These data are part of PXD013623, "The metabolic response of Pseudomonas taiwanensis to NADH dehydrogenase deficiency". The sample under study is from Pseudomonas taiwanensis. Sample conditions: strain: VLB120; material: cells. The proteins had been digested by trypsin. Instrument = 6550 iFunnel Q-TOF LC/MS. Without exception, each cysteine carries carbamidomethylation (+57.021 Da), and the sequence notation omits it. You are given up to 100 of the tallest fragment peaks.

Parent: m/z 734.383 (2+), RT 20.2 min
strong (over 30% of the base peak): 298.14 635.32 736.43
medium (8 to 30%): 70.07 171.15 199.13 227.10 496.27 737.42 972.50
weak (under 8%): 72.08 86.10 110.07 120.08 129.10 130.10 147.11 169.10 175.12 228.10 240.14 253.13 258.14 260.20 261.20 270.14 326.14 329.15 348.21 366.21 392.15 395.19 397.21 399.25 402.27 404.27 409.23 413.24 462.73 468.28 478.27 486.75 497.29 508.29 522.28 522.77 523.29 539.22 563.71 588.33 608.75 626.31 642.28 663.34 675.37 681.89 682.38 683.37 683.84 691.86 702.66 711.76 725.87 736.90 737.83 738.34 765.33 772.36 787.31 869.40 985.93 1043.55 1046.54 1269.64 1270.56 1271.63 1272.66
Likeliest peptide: VVPEAPAESADAALK, firm, 99%
PTMs: none | Calculated monoisotopic mass: 1466.7617 Da | From protein: Carbonic anhydrase (HU747_10805, A0ABR6V6H3) | Protein positions: 9-23 | Taxon: Pseudomonas taiwanensis | Precursor neutral mass: 1466.751 Da | Order taken from the database: P3-E4, P6-E8, A10-D11
Fragment matches: imm(P) 70.07, imm(V) 72.08, imm(L/I) 86.10, y1-18 129.10, y1 147.11, a2 171.15, internal-PE 227.10, y2 260.20, internal-PEA 298.14, internal-ADAA 329.15, internal-PEAP 395.19, internal-VPEA 397.21, y4 402.27, a5 468.28, b5-18 478.27, y10^2+ 486.75, b5 496.27, y11^2+ 522.28, y6 588.33, y13-18^2+ 626.31, y13^2+ 635.32, y7 675.37, p-17^2+ 725.87, y10 972.50, y11 1043.55, y13 1269.64